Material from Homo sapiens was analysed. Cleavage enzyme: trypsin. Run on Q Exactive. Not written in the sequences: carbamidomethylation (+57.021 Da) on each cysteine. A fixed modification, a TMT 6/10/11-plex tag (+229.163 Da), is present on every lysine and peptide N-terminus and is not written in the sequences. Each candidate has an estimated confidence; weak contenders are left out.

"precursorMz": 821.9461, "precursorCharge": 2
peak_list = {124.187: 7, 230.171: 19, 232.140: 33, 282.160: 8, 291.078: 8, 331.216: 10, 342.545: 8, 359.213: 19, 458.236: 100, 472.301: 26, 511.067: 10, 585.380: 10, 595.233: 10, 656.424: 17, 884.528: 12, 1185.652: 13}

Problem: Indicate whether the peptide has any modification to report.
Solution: No, none.

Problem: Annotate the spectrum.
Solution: 232.140 -> y2, 458.236 -> y4, 359.213 -> b1, 472.301 -> b2, 585.380 -> b3, 656.424 -> b4, 884.528 -> b6, 1185.652 -> b9, 331.216 -> a1, 230.171 -> intact tag

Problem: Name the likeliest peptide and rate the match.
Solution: ELLALDSVDPEGR
Match probability: 99%

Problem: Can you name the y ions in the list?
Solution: y2 and y4.

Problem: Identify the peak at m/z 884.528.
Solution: The peak at m/z 884.528 is assigned to b6, which represents the first 6 residues (ELLALD), charge 1+.

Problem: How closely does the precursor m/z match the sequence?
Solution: The m/z calculates to 821.9461, so the error is 0.0 ppm.